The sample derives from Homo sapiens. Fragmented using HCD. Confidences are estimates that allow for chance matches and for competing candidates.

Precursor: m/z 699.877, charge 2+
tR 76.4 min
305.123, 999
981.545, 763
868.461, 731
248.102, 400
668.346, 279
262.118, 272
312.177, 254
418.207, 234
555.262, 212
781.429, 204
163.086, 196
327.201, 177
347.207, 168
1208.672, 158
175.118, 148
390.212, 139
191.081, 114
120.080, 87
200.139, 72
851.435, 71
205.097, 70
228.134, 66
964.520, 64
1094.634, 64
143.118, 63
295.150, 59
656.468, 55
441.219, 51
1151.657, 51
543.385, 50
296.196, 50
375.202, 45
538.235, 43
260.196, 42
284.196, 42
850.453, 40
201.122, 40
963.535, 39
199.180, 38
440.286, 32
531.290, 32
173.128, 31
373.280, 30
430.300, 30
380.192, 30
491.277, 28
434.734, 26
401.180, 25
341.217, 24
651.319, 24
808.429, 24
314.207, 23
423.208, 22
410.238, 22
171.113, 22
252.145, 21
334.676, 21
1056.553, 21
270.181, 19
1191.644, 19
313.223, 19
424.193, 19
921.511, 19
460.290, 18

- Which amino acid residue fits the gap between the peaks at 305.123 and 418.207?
  Between the peaks lies a gap of 113.084, matching leucine or isoleucine (L/I), for which the residue mass is 113.084.

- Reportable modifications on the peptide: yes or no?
  Modified: yes (carbamylation on the N-terminus).

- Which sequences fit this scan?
  (carb)-FGGILSLINEHR, probability 0.99

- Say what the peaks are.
  120.080  imm F
143.118  int GI-CO
163.086  a1
171.113  int GI
173.128  int LS-CO
175.118  y1
191.081  b1
200.139  int IN-CO
201.122  int LS
228.134  int IN
248.102  b2
284.196  int GIL
295.150  y2-NH3
296.196  int ILS-H2O
305.123  b3
312.177  y2
314.207  int ILS
341.217  int LIN
390.212  a4
418.207  b4
423.208  y3-H2O
424.193  y3-NH3
434.734  y7(2+)
441.219  y3
491.277  y8(2+)
531.290  b5
538.235  y4-NH3
555.262  y4
651.319  y5-NH3
668.346  y5
781.429  y6
850.453  y7-H2O
851.435  y7-NH3
868.461  y7
963.535  y8-H2O
964.520  y8-NH3
981.545  y8
1094.634  y9
1151.657  y10
1191.644  y11-NH3
1208.672  y11